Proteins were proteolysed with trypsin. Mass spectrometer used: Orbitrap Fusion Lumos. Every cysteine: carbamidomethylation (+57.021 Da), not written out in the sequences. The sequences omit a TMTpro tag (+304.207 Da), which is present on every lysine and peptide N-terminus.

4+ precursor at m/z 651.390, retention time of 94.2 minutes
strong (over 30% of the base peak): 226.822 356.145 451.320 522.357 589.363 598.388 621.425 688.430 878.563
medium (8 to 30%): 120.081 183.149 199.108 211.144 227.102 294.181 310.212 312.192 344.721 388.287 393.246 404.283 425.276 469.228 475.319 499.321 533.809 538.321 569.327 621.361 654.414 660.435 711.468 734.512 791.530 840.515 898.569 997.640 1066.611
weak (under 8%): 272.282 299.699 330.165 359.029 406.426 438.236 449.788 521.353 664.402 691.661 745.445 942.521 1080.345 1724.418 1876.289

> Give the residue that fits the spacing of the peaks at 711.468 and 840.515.
The residue matching the gap of 129.047 is glutamate (E), residue mass 129.043.

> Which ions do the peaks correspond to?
[(451.320, "y1"), (598.388, "y2"), (299.699, "y2^2"), (711.468, "y3"), (840.515, "y4"), (1066.611, "y6"), (533.809, "y6^2"), (404.283, "b1"), (475.319, "b2"), (589.363, "b3"), (688.430, "b4"), (898.569, "b6"), (997.640, "b7"), (660.435, "a4"), (183.149, "int(PL-CO)"), (199.108, "int(TP)"), (211.144, "int(PL)"), (227.102, "int(PE)"), (294.181, "int(TPL-H2O)"), (310.212, "int(VPL)"), (312.192, "int(TPL)"), (330.165, "int(LDT)"), (356.145, "int(PEE)"), (469.228, "int(LPEE)"), (538.321, "int(PLVLD)"), (120.081, "imm F")]

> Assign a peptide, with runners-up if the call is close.
VANVPLVLDTPLPEELFK [confident, 99%]

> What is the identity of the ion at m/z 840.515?
That's y4 at m/z 840.515, in other words the last 4 residues (ELFK), charge 1+.

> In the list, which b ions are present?
b1, b2, b3, b4, b6 and b7.

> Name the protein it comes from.
Putative pyruvate, phosphate dikinase regulatory protein (Bd1093, Q6MNY2), residues 173 to 190.